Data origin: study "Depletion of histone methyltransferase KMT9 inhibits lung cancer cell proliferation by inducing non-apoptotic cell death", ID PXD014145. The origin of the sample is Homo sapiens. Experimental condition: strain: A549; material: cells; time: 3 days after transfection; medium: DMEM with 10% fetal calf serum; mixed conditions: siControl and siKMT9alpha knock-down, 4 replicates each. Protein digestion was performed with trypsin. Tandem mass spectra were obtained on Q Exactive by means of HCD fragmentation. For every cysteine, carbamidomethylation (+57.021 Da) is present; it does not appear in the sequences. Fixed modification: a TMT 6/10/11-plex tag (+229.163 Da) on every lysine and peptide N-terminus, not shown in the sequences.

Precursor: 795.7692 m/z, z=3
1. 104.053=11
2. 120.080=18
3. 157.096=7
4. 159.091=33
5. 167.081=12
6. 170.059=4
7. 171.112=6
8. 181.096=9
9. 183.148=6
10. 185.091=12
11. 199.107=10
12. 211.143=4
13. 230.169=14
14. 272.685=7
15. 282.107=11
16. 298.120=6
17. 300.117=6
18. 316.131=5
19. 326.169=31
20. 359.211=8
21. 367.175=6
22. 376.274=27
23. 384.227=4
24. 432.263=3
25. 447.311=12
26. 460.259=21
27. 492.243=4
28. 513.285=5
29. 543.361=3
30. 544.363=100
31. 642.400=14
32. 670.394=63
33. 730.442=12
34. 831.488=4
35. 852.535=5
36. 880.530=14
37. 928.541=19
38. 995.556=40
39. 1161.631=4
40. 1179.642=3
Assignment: ETPLPIDPSMFPTWPAK
Assignment confidence: 0.99
PTMs: only the fixed ones
Calculated mass: 2384.2856 Da
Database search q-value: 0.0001
Fragment ions: {"104.053": "M immonium", "120.080": "F immonium", "157.096": "int. PS-CO", "159.091": "W immonium", "167.081": "int. PS-H2O", "171.112": "int. TP-CO", "181.096": "int. TP-H2O", "183.148": "int. PL-CO", "185.091": "int. PS", "199.107": "int. TP", "211.143": "int. PL", "230.169": "cleaved tag", "272.685": "y3++", "282.107": "int. DPS-H2O", "298.120": "int. PSM-H2O", "300.117": "int. DPS", "316.131": "int. PSM", "326.169": "int. PID", "359.211": "b1", "376.274": "y1", "432.263": "a2", "447.311": "y2", "460.259": "b2", "544.363": "y3", "642.400": "a4", "670.394": "b4", "730.442": "y4", "831.488": "y5", "852.535": "a6", "880.530": "b6", "928.541": "y6", "995.556": "b7", "1161.631": "b9-H2O", "1179.642": "b9"}